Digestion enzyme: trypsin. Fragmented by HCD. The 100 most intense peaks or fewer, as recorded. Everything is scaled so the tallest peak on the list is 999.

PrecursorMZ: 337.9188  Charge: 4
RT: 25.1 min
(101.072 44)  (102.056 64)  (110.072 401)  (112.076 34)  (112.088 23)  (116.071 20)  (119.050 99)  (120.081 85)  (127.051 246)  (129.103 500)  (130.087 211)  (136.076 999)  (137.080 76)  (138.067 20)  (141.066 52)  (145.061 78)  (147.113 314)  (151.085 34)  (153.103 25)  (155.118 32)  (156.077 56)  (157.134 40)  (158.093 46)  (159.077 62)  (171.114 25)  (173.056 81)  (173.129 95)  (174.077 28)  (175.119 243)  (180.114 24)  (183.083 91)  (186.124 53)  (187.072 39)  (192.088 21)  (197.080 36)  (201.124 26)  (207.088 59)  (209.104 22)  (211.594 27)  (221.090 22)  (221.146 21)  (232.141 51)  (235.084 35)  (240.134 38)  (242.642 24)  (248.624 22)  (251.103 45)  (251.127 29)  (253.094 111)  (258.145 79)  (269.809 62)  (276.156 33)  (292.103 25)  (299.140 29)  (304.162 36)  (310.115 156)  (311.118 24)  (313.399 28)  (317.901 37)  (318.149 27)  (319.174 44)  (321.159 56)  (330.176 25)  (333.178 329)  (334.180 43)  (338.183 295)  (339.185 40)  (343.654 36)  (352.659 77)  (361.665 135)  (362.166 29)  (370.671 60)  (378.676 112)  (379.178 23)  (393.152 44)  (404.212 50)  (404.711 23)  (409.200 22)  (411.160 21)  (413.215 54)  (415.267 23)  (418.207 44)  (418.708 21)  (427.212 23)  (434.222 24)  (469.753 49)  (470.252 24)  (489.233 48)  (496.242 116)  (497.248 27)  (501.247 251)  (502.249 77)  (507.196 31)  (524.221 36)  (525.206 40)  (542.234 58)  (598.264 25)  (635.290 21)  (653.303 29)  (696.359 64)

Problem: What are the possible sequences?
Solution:
1. HN(deam)GTGGKSIYGEK: 0.99

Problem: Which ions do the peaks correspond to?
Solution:
ion	m/z
Imm-Y	136.076
y1-H2O	129.103
Imm-H	110.072
y3	333.178
y1	147.113
b2^2	127.051
y1-NH3	130.087
b3	310.115
b8-H2O^2	361.665
y4	496.242
b2	253.094
internal SI-CO	173.129
internal N(deam)G	173.056
y2-H2O	258.145
internal N(deam)G-CO	145.061
Imm-Y 13C	137.080
y6	696.359
Imm-E	102.056
internal GT	159.077
b8^2	370.671
internal GK	186.124
internal GT-H2O	141.066
y9^2	469.753
b4-H2O	393.152
b9-H2O^2	418.207
y3 13C	334.180
b6	525.206
internal GE	187.072
b4-H2O^2	197.080
b2-H2O	235.084
y2	276.156
b6-H2O	507.196
b8-H2O^2 13C	362.166
b7	653.303
b7-H2O^2	318.149
y4 13C	497.248
internal SI	201.124
b3-H2O	292.103
internal GGKS	330.176
y9^2 13C	470.252
b3 13C	311.118
b9^2	427.212
y4^2	248.624
b7-H2O	635.290
b4	411.160
b9-H2O^2 13C	418.708

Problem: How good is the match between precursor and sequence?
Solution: Referenced to the computed m/z of 337.9177, the error is +3.1 ppm.